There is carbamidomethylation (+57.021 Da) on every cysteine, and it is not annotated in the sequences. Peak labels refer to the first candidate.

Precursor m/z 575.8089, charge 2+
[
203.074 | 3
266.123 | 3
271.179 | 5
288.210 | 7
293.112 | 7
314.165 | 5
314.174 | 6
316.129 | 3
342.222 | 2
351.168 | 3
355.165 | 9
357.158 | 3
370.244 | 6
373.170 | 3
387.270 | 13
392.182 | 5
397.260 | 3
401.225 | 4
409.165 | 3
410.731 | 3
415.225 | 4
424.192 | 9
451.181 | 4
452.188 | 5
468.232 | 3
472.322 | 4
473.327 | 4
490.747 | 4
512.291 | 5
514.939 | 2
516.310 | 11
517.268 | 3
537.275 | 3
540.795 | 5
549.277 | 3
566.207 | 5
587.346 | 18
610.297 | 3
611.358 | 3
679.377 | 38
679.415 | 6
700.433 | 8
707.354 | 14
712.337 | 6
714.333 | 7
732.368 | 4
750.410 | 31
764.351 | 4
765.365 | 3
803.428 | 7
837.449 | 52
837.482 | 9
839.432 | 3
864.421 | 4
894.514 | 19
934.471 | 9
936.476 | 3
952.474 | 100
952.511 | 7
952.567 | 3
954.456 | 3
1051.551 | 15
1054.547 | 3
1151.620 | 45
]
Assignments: y(2)-NH3 271.179 | YE internal 293.112 | b(3) 314.174 | y(3)-NH3 370.244 | VDSA internal 373.170 | y(3) 387.270 | YEV internal 392.182 | SAYE internal 451.181 | y(8)-NH3++ 468.232 | y(4) 516.310 | y(9)-H2O++ 517.268 | y(5) 679.377 | y(6) 750.410 | b(7) 764.351 | y(7) 837.449 | y(8)-H2O 934.471 | y(8) 952.474 | y(9) 1051.551
Peptide matches:
1) VVDSAYEVIR, 99%
Chemical formula: C51H83N13O17; Mass error: +0.2 ppm; Share of listed intensity explained: 53%; Cleavages seen: 7 of 9; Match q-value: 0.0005

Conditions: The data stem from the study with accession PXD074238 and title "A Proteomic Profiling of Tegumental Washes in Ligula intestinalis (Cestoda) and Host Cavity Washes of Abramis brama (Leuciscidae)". Sample details: extract: PBS wash with protease inhibitors. Digestion of the proteins employed trypsin. Acquired on timsTOF Pro.